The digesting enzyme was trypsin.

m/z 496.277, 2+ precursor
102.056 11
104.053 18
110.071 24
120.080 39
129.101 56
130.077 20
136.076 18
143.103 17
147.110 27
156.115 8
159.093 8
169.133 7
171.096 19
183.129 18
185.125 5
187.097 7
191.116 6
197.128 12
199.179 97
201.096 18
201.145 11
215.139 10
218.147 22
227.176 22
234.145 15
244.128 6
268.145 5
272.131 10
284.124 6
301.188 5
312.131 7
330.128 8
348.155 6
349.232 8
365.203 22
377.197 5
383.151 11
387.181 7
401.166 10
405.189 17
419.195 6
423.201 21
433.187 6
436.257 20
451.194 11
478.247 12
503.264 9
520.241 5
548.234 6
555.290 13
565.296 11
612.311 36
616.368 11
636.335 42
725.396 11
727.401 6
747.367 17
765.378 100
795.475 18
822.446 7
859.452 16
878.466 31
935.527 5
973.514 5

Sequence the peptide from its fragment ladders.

The 2+ precursor at m/z 496.277 corresponds to a neutral mass of 990.539 Da.

The y series is read from the C-terminus and starts from water plus a proton (19.018):
y1 147.110: +128.092 = K
y2 218.147: +71.037 = A
y4 436.257: +218.110 = a gap (could be A + F, in either order)
y5 565.296: +129.039 = E
y6 636.335: +71.039 = A
y7 765.378: +129.043 = E
y8 878.466: +113.088 = L/I
Gap from the last y ion to MH+: 113.08 = L/I

These singly charged ions give only part of the sequence: LLEAE<218.110>AK. Leu and Ile weigh the same, so both are written L.

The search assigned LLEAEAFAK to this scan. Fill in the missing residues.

218.110 Da is AF, whose residues add up to 218.106.
Its calculated mass is 990.539 Da, and the precursor gives 990.539.

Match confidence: 99%
Assigned peaks: {"y_7": 765.378, "a_2": 199.179, "y_1-H2O": 129.101, "y_6": 636.335, "F immonium": 120.080, "y_8": 878.466, "y_1": 147.110, "b_2": 227.176, "y_2": 218.147, "y_4": 436.257, "y_7-H2O": 747.367, "y_5": 565.296, "E immonium": 102.056, "internal-EAEA": 401.166, "internal-EAE": 330.128, "internal-AEAF": 419.195, "internal-EAF": 348.155}